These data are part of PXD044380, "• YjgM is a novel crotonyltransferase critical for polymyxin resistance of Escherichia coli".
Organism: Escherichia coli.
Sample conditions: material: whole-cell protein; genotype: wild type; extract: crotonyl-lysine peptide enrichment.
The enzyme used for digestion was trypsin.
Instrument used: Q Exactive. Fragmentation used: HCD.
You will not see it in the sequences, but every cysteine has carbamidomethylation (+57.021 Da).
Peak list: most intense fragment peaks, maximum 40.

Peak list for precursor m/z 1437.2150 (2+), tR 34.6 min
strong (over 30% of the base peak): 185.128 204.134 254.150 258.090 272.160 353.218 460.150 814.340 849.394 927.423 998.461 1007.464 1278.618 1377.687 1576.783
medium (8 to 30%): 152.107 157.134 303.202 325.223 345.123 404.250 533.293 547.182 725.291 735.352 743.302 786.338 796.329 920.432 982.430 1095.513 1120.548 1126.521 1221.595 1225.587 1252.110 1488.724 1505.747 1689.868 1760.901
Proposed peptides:
1. ALSVPCSDSK[Crotonyl]AIAQVGTISANSDETVGK (0.99)
Modified residues: crotonylation on K10
Theoretical neutral mass: 2872.4124 Da
Explained intensity: 78%
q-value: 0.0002
From protein: Chaperonin GroEL (groEL, P0A6F7)
Precursor neutral mass: 2872.415 Da
Order not shown by the fragments: A1-L2, P5-K10, S22-D23, G27-K28
Marked peaks:
m/z 204.134: y2 +GK
m/z 303.202: y3 +V
m/z 404.250: y4 +T
m/z 533.293: y5 +E
m/z 735.352: y7 +SD
m/z 849.394: y8 +N
m/z 920.432: y9 +A
m/z 1007.464: y10 +S
m/z 1120.548: y11 +I
m/z 1221.595: y12 +T
m/z 1278.618: y13 +G
m/z 1377.687: y14 +V
m/z 1505.747: y15 +Q
m/z 1576.783: y16 +A
m/z 1689.868: y17 +I
m/z 1760.901: y18 +A
m/z 1252.110: y24++
m/z 185.128: b2 +AL
m/z 272.160: b3 +S
m/z 1488.724: y15-NH3
m/z 254.150: b3-H2O
m/z 353.218: b4-H2O
m/z 1095.513: b10-H2O
m/z 157.134: a2
m/z 258.090: internal-PC
m/z 345.123: internal-PCS
m/z 460.150: internal-PCSD
m/z 547.182: internal-PCSDS
m/z 743.302: internal-PCSDSK[Crotonyl]